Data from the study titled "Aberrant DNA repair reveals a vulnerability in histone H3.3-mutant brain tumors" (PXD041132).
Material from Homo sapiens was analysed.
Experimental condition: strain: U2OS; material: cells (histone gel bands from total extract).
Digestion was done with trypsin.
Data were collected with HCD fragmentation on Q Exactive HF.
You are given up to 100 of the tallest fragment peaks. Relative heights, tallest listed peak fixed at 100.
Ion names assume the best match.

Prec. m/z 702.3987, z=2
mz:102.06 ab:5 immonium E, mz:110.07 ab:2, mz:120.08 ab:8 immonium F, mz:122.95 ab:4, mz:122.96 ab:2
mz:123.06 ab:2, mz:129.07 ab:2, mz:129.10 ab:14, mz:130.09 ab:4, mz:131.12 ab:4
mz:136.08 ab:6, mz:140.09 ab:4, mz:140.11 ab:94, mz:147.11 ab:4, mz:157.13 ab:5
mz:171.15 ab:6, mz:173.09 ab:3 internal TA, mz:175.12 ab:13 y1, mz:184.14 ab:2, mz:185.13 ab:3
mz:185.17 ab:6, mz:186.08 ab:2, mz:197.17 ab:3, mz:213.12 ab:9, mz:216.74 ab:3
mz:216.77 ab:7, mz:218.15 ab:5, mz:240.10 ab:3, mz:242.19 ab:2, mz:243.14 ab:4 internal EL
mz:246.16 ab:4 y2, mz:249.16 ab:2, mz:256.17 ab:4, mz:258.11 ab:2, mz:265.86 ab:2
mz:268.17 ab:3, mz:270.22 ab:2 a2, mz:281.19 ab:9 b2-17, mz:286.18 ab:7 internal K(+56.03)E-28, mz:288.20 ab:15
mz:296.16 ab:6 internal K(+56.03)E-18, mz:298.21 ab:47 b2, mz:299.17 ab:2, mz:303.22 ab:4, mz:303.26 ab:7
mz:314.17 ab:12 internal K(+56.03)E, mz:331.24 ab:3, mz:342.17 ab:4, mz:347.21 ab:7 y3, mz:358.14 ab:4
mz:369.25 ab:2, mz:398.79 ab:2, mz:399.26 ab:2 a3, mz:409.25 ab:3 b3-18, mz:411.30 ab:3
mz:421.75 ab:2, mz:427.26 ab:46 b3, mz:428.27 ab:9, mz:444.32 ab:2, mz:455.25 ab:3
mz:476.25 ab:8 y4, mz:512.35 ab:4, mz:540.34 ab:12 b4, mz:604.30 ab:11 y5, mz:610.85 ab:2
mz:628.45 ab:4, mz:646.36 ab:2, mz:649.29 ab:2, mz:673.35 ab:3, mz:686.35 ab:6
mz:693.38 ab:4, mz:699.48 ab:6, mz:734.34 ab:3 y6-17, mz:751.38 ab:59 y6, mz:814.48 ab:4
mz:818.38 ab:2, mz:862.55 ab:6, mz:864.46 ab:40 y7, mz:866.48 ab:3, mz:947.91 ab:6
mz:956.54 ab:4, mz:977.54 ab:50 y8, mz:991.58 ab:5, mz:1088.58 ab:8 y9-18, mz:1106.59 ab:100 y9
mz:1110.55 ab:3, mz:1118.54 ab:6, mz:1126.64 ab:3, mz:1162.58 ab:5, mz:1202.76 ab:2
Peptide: LK(+56.03)ELIFQETAR [very likely, 90%]
PTMs: propionylation on K2
Theoretical neutral mass: 1402.7820 Da
Bonds covered: 9 of 10
Protein's organism: Homo sapiens
Observed mass: 1402.783 Da
Order not fixed by the main ion series: L1-K2